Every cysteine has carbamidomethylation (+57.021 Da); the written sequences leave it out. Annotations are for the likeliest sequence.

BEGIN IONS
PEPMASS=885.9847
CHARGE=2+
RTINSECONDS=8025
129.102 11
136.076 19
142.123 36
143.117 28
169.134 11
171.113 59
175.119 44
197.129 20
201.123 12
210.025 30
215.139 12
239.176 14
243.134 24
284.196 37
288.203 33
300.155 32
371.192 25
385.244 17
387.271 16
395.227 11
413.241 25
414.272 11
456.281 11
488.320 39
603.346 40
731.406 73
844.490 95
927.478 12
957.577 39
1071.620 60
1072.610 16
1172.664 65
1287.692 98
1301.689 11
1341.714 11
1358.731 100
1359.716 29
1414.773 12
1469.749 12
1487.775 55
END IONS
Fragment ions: 143.117 [a2], 171.113 [b2], 175.119 [y1], 201.123 [internal-TV], 215.139 [internal-IE-CO], 243.134 [internal-IE], 284.196 [b3], 288.203 [y2], 300.155 [internal-GIE], 371.192 [internal-GIEA], 385.244 [a4], 387.271 [y3], 395.227 [b4-H2O], 413.241 [b4], 488.320 [y4], 603.346 [y5], 731.406 [y6], 844.490 [y7], 927.478 [b9], 957.577 [y8], 1071.620 [y9], 1172.664 [y10], 1287.692 [y11], 1341.714 [y12-NH3], 1358.731 [y12], 1469.749 [y13-H2O], 1487.775 [y13]
Top candidate: LGIEADTNLLQDTVLR
Chance of being right: 0.99
Precursor mass error: +1.4 ppm
Backbone bonds with an ion: 14 of 15
Taxon: Leishmania tarentolae
Measured neutral mass: 1769.955 Da
Residues the ladder does not order: L1-G2

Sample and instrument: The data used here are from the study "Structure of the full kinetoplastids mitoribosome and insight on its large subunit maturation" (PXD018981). Species listed for the study: Leishmania tarentolae and Trypanosoma cruzi cruzi. Cleavage enzyme: trypsin. Data were collected with HCD fragmentation on Q Exactive.